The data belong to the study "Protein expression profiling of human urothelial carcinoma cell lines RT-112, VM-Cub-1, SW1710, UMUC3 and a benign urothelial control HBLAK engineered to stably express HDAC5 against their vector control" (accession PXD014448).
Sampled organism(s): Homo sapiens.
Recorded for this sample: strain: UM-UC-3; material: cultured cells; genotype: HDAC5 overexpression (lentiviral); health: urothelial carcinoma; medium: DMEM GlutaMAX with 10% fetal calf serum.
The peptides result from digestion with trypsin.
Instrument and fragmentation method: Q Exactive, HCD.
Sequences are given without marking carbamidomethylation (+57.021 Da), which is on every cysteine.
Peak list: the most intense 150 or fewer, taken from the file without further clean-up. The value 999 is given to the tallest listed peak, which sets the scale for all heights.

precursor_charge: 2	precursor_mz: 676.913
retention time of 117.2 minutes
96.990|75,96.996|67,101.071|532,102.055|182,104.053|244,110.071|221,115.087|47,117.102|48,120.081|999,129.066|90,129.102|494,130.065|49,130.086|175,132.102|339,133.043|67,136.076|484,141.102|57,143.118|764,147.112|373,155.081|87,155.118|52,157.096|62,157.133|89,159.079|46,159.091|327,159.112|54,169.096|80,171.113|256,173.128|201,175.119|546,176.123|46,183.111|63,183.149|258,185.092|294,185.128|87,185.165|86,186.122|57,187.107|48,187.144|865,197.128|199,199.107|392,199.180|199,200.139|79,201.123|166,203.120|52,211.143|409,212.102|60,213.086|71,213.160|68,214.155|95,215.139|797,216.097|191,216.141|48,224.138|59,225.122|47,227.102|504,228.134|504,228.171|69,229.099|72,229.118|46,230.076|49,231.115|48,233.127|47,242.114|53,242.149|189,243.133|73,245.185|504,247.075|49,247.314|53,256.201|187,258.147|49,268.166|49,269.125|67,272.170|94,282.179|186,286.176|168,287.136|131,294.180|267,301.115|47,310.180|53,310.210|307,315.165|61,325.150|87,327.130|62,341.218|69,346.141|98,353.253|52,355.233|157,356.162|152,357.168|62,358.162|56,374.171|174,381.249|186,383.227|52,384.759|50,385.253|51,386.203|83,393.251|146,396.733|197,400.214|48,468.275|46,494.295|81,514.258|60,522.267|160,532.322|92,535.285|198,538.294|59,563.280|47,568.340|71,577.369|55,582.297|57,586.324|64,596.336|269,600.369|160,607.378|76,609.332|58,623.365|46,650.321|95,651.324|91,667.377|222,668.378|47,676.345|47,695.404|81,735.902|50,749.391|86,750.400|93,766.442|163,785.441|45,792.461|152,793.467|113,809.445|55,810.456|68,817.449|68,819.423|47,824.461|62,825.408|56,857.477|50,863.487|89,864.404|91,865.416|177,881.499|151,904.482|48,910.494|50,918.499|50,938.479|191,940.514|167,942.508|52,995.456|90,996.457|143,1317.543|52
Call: TIAPLVASGAVQLI
P(correct): 99%
Other contenders: nothing close
Calculated mass: 1351.8075 Da | Backbone bonds with an ion: 7 of 13 | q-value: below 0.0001 | Protein: DNA replication complex GINS protein SLD5 (GINS4, Q9BRT9) | Organism: Homo sapiens
Fragment ions: 187.144 a2 | 215.139 b2 | 101.071 imm. Q | 245.185 y2 | 132.102 y1 | 197.128 b2-18 | 286.176 b3 | 600.369 y6 | 355.233 y3-18 | 792.461 b9-18 | 881.499 b10 | 793.467 b9-18 iso1 | 863.487 b10-18 | 577.369 b6-18 | 383.227 b4 | 268.166 b3-18 | 216.141 b2 iso1